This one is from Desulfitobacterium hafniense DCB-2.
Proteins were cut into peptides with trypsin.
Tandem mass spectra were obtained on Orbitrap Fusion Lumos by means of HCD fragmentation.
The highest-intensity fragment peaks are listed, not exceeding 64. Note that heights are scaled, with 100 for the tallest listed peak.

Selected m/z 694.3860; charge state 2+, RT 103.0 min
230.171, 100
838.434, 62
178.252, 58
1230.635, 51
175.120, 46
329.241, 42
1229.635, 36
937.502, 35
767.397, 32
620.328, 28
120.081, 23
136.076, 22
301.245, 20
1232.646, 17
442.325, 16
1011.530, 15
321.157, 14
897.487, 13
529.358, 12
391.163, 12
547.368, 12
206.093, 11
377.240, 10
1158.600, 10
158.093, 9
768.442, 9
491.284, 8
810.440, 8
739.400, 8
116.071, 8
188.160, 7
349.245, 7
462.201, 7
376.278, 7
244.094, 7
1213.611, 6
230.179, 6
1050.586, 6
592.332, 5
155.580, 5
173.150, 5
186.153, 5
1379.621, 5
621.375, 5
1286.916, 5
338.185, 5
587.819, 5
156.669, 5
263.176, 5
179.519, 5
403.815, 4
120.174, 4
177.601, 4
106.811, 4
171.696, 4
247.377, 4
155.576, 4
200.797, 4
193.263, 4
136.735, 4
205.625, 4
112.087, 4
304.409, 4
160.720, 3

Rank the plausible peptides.
[+229.1629]-FNEFAVLYR (almost certain, 99%)

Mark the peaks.
tag ion 230.171, b5 838.434, y1 175.120, b6 937.502, b4 767.397, b3 620.328, imm(F) 120.081, imm(Y) 136.076, y8 1011.530, y2-NH3 321.157, y7 897.487, internal-NEF 391.163, b1 377.240, y1-NH3 158.093, y6 768.442, b2 491.284, a5 810.440, a4 739.400, a1 349.245, internal-NEFA 462.201, b7 1050.586, a3 592.332, y5 621.375, y2 338.185, imm(R-NH3) 112.087

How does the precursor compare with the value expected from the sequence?
The theoretical m/z is 694.3822, which gives an error of +5.5 ppm.

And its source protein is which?
ATP-dependent DNA helicase (Dhaf_1514, B8FP41), residues 346 to 354.

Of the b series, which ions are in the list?
b1, b2, b3, b4, b5, b6 and b7.